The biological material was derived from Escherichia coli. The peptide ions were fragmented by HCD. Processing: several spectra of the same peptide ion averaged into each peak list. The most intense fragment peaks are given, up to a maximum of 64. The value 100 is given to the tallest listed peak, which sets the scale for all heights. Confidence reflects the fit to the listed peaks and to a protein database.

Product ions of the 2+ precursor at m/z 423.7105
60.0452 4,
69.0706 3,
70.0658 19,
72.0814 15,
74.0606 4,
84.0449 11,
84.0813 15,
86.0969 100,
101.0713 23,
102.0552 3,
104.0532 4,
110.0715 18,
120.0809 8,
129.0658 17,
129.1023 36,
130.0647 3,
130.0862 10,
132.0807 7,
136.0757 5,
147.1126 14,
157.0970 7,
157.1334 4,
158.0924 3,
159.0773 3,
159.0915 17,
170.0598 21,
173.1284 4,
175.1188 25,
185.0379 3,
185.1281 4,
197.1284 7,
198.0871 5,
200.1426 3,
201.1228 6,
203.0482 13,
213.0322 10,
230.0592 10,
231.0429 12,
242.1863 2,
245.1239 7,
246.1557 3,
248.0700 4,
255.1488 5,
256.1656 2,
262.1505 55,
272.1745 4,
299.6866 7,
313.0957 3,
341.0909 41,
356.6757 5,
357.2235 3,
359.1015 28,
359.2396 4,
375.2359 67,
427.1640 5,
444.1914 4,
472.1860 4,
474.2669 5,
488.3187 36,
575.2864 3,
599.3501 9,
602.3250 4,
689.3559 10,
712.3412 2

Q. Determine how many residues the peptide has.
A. Number of residues: 7.

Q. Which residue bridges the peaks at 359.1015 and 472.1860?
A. The two peaks differ by 113.0845; this matches leucine or isoleucine (L/I), residue mass 113.0841.

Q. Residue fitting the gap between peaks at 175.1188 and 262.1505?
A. The gap comes to 87.0317. The residue that fits is serine (S), residue mass 87.0320.

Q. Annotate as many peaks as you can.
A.
ion	m/z
y1+ +R	175.12
y2+ +S	262.15
y3+ +I	375.24
y4+ +I	488.32
b2+ +C[Pyro-carbamidomethyl]S	231.04
b3+ +Q	359.10
b4+ +I	472.19
y1-NH3+	158.09
y2-NH3+	245.12
y3-H2O+	357.22
y5-NH3+	599.35
y5-H2O++	299.69
b2-H2O+	213.03
b3-H2O+	341.09
a2+	203.05
a4+	444.19
int(IS-CO)	173.13
int(IS)	201.12
imm S	60.05
imm Q-NH3	84.04
imm L/I	86.10
imm Q	101.07

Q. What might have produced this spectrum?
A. C[Pyro-carbamidomethyl]SQIISR - 99%